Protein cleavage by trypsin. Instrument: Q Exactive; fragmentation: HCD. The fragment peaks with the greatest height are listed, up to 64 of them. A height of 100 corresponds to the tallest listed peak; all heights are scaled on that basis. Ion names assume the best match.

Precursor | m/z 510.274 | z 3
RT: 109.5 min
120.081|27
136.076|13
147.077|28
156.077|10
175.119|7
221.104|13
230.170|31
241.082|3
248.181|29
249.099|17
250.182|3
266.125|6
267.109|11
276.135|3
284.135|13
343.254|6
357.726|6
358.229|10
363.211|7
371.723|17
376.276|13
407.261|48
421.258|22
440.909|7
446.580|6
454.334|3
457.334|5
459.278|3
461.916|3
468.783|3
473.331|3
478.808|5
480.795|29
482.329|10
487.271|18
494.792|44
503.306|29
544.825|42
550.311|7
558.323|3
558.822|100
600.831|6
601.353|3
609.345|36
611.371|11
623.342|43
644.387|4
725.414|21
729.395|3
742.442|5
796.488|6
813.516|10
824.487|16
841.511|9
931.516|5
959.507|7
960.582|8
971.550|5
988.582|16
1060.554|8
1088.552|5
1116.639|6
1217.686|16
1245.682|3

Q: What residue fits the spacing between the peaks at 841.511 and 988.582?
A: The observed gap, 147.071, agrees with the residue mass of phenylalanine (F), 147.068.

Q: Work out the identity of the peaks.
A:
y1+ +Q: 147.077
y2+ +H: 284.135
b1+ +(tmt)-L: 343.254
b2++ +R: 250.182
b4+ +EN: 742.442
b4++: 371.723
b5+ +V: 841.511
b5++: 421.258
b6+ +F: 988.582
b6++: 494.792
b7+ +Q: 1116.639
b7++: 558.822
b8+ +E: 1245.682
b8++: 623.342
y2-H2O+: 266.125
y2-NH3+: 267.109
b2-NH3+: 482.329
b3-NH3+: 611.371
b4-NH3+: 725.414
b4-NH3++: 363.211
b5-NH3+: 824.487
b6-NH3+: 971.550
b7-NH3++: 550.311
a5+: 813.516
a6+: 960.582
a8+: 1217.686
int. FQ: 276.135
immonium F: 120.081
intact tag: 230.170

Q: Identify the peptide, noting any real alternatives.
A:
#1 (tmt)-LRENVFQEHQ | 99%

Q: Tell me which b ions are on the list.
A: b1, b2, b4, b5, b6, b7 and b8.